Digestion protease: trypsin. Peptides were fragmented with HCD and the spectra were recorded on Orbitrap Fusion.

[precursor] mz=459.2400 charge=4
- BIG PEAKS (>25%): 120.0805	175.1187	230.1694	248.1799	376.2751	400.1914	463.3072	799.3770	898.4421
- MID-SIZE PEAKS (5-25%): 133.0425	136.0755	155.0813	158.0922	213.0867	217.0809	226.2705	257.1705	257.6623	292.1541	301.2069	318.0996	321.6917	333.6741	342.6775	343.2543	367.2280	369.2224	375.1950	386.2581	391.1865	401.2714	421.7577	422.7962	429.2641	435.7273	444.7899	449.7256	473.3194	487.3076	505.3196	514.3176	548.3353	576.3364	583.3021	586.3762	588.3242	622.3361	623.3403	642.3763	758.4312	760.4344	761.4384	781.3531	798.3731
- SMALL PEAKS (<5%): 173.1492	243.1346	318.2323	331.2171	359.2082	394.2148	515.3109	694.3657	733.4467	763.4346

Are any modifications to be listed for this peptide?
Yes, record a TMT 6/10/11-plex tag on the N-terminus, carbamidomethylation on C10 and a TMT 6/10/11-plex tag on K12.

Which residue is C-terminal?
The residue is lysine (K).

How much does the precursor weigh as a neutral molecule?
Evaluating 4 × (m/z − 1.00728) gives 1832.931 Da.

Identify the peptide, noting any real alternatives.
(+229.16)-HTDTDVLEAC(+57.02)SK(+229.16)
How sure: 99%

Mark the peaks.
133.0425 = imm C(cam) | 230.1694 = cleaved tag | 292.1541 = b3^2 | 333.6741 = b4-H2O^2 | 342.6775 = b4^2 | 367.2280 = b1 | 376.2751 = y1 | 391.1865 = b5-H2O^2 | 400.1914 = b5^2 | 449.7256 = b6^2 | 463.3072 = y2 | 583.3021 = b3 | 623.3403 = y3 | 694.3657 = y4 | 799.3770 = b5 | 898.4421 = b6

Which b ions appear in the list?
b1, b3, b4, b5 and b6.

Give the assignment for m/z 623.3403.
At m/z 623.3403 the ion is y3, which denotes the last 3 residues (CSK), charge 1+.

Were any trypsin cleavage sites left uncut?
The peptide contains none.

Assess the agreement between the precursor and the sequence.
Referenced to the computed m/z of 459.2409, the error is -1.9 ppm.